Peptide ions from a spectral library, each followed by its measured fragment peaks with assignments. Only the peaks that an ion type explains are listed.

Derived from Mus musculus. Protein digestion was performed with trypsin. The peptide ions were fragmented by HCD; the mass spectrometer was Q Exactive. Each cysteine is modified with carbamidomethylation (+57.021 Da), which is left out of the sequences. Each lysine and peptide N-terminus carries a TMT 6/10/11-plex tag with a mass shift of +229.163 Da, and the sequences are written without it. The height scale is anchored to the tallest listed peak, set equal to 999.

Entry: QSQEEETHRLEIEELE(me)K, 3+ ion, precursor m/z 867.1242
110.072 ... 167 "imm(H)"
230.170 ... 999 "intact tag"
330.234 ... 181 "a1+"
358.229 ... 317 "b1+"
376.276 ... 399 "y1+"
445.262 ... 115 "b2+"
519.334 ... 231 "y2+"
573.320 ... 103 "b3+"
632.418 ... 194 "y3+"
669.318 ... 172 "b9-NH3++"
677.833 ... 78 "b9++"
702.362 ... 158 "b4+"
761.462 ... 151 "y4+"
769.944 ... 71 "y10++"
790.381 ... 76 "b11-NH3++"
798.894 ... 82 "b11++"
799.394 ... 94 "b11++ isotope"
820.466 ... 129 "y11++"
831.404 ... 155 "b5+"
861.455 ... 117 "parent-NH3+++"
884.986 ... 83 "y12++"
890.507 ... 132 "y5+"
919.959 ... 84 "b13++"
960.447 ... 162 "b6+"
984.480 ... 137 "b14++"
1003.588 ... 163 "y6+"
1061.498 ... 80 "b7+"
1121.566 ... 89 "y16++"
1122.074 ... 159 "y16++ isotope"
1245.721 ... 76 "y8+"
Match probability: 0.90

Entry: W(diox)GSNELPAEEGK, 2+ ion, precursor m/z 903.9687
169.097 ... 42 "int. PA"
230.170 ... 999 "intact tag"
298.140 ... 53 "int. PAE"
376.276 ... 233 "y1+"
420.244 ... 153 "a1+"
433.298 ... 629 "y2+"
448.240 ... 253 "b1+"
505.261 ... 72 "b2+"
544.330 ... 50 "y3-H2O+"
562.340 ... 297 "y3+"
564.298 ... 79 "a3+"
592.293 ... 88 "b3+"
673.369 ... 45 "y4-H2O+"
678.344 ... 45 "a4+"
688.326 ... 44 "b4-H2O+"
691.383 ... 137 "y4+"
706.336 ... 263 "b4+"
762.420 ... 64 "y5+"
807.383 ... 279 "a5+"
817.367 ... 90 "b5-H2O+"
835.379 ... 733 "b5+"
841.462 ... 59 "y6-H2O+"
859.472 ... 947 "y6+"
894.963 ... 175 "parent-H2O++"
895.462 ... 235 "parent-NH3++"
920.467 ... 158 "a6+"
930.452 ... 73 "b6-H2O+"
948.462 ... 410 "b6+"
972.557 ... 164 "y7+"
Match probability: 0.90

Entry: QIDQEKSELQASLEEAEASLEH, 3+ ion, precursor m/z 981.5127
110.072 ... 999 "imm(H)"
173.129 ... 76 "int. SL-CO"
183.077 ... 78 "int. EA-H2O"
201.087 ... 93 "int. EA"
201.123 ... 51 "int. SL"
230.170 ... 276 "intact tag"
243.134 ... 55 "int. EL"
267.109 ... 98 "y2-H2O+"
330.234 ... 75 "a1+"
358.229 ... 229 "b1+"
471.313 ... 83 "b2+"
586.340 ... 353 "b3+"
600.853 ... 121 "b6++"
644.369 ... 64 "b7++"
708.891 ... 257 "b8++"
765.432 ... 134 "b9++"
829.462 ... 239 "b10++"
829.964 ... 272 "b10++ isotope"
843.438 ... 53 "b5+"
864.981 ... 171 "b11++"
899.492 ... 166 "b12-H2O++"
908.497 ... 177 "b12++"
908.998 ... 214 "b12++ isotope"
956.033 ... 70 "b13-H2O++"
956.535 ... 107 "b13-H2O++ isotope"
965.039 ... 55 "b13++"
1029.561 ... 140 "b14++"
1030.061 ... 195 "b14++ isotope"
1094.082 ... 95 "b15++"
1094.583 ... 140 "b15++ isotope"
1129.598 ... 65 "b16++"
1194.121 ... 57 "b17++"
Match probability: 0.90